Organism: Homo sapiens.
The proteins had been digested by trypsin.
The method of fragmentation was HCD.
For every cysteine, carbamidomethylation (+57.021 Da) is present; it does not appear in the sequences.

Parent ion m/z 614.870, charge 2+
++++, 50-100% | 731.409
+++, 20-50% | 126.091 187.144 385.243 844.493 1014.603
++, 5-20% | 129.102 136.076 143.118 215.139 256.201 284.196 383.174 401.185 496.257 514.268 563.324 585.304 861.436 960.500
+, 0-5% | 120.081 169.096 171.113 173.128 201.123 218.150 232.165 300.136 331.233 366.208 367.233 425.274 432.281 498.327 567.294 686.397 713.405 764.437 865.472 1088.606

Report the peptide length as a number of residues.
Length: 11 residues.

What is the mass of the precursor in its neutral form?
Computed: 1227.725 Da. Method: (m/z − 1.00728) × 2.

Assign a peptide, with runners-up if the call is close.
1. TLK(+42.01)IPAMTIAK, probability 90%
2. (+42.01)-TLKIPAMTIAK, probability 5%
The fragments leave the site open.

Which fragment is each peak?
Imm-K(ac)-NH3 = 126.091, y1-H2O = 129.102, Imm-K(ac) = 143.118, PA internal = 169.096, a2 = 187.144, y2-NH3 = 201.123, b2 = 215.139, y2 = 218.150, LK(+42.01)-CO internal = 256.201, LK(+42.01) internal = 284.196, PAM internal = 300.136, y3 = 331.233, y7 2+ = 366.208, b3-H2O = 367.233, b3 = 385.243, PAMT internal = 401.185, y4 = 432.281, b4 = 498.327, PAMTI internal = 514.268, y5 = 563.324, PAMTIA internal = 585.304, y7-H2O = 713.405, y7 = 731.409, y8 = 844.493, y9 = 1014.603

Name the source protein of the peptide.
60 kDa heat shock protein, mitochondrial (HSPD1, P10809), residues 471 to 481.

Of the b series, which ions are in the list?
b2, b3 and b4.

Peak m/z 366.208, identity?
m/z 366.208 is y7 2+: the last 7 residues (PAMTIAK), charge 2+.